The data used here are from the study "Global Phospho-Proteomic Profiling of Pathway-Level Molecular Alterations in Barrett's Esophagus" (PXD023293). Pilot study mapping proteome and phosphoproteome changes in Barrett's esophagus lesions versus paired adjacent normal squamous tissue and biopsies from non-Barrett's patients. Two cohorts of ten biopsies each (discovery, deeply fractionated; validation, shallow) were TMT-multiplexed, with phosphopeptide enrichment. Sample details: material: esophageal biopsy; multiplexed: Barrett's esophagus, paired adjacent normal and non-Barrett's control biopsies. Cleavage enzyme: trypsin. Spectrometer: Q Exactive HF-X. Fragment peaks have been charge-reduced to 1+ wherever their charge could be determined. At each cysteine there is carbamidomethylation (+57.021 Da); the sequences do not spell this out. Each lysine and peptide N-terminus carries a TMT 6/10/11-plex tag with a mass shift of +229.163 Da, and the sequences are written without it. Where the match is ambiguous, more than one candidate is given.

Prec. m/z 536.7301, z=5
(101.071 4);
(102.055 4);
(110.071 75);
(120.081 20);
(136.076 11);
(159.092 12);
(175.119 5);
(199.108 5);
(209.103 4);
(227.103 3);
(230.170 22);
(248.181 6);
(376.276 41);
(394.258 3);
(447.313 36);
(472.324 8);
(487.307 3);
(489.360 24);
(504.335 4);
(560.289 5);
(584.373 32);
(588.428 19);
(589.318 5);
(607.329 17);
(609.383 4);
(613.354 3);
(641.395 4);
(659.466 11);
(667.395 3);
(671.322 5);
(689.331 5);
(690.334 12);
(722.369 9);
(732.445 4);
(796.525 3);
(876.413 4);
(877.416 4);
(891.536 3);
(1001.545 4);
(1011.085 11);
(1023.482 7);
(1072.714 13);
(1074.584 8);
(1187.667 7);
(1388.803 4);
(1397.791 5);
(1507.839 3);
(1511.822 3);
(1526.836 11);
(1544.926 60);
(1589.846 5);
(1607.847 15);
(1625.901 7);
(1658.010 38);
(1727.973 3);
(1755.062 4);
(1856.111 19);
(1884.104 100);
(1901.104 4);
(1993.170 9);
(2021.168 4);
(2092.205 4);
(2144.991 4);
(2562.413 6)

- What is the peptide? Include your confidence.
  KAEVEGKDLPEHAVLK - 0.99

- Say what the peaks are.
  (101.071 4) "?";
(102.055 4) "immonium E";
(110.071 75) "immonium H";
(120.081 20) "?";
(136.076 11) "?";
(159.092 12) "?";
(175.119 5) "?";
(199.108 5) "int PE-CO";
(209.103 4) "int HA";
(227.103 3) "int PE";
(230.170 22) "intact tag";
(248.181 6) "?";
(376.276 41) "y1";
(394.258 3) "b3++";
(447.313 36) "?";
(472.324 8) "?";
(487.307 3) "?";
(489.360 24) "y2";
(504.335 4) "?";
(560.289 5) "?";
(584.373 32) "?";
(588.428 19) "y3";
(589.318 5) "?";
(607.329 17) "?";
(609.383 4) "?";
(613.354 3) "?";
(641.395 4) "?";
(659.466 11) "y4";
(667.395 3) "?";
(671.322 5) "?";
(689.331 5) "?";
(690.334 12) "?";
(722.369 9) "?";
(732.445 4) "?";
(796.525 3) "y5";
(876.413 4) "?";
(877.416 4) "?";
(891.536 3) "?";
(1001.545 4) "?";
(1011.085 11) "b12++";
(1023.482 7) "?";
(1072.714 13) "?";
(1074.584 8) "?";
(1187.667 7) "?";
(1388.803 4) "?";
(1397.791 5) "?";
(1507.839 3) "?";
(1511.822 3) "?";
(1526.836 11) "?";
(1544.926 60) "b8";
(1589.846 5) "?";
(1607.847 15) "?";
(1625.901 7) "?";
(1658.010 38) "b9";
(1727.973 3) "?";
(1755.062 4) "b10";
(1856.111 19) "a11";
(1884.104 100) "b11";
(1901.104 4) "?";
(1993.170 9) "a12";
(2021.168 4) "b12";
(2092.205 4) "b13";
(2144.991 4) "?";
(2562.413 6) "?"

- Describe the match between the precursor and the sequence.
  Against the calculated m/z of 536.7301, the error is 0.0 ppm.

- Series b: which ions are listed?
  b3, b8, b9, b10, b11, b12 and b13.